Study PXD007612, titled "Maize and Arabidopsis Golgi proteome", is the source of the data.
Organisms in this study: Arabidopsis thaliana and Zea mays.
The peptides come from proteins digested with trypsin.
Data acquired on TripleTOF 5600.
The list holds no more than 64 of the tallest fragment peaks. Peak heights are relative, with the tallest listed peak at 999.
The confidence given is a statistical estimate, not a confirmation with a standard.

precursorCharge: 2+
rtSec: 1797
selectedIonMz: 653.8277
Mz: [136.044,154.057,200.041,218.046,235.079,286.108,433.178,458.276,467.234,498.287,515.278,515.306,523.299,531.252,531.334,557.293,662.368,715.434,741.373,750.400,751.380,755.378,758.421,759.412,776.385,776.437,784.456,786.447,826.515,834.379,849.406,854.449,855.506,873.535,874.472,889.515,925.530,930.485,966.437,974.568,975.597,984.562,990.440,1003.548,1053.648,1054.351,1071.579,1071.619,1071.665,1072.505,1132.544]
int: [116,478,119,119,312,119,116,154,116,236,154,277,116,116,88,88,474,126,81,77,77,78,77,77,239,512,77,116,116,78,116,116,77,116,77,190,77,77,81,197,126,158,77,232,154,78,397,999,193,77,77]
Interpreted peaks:
458.28  y4
515.31  y5
662.37  y6
776.39  y7
889.52  y8
1003.55  y9
531.25  b5
849.41  b8
1132.54  b11
498.29  y5-NH3
758.42  y7-H2O
759.41  y7-NH3
286.11  b3-H2O
Best hit: SSENINFGPSVR (high)
Elemental formula: C55H87N17O20
Monoisotopic mass: 1305.6313 Da
Precursor mass error: +7.3 ppm
Bonds covered: 7 of 11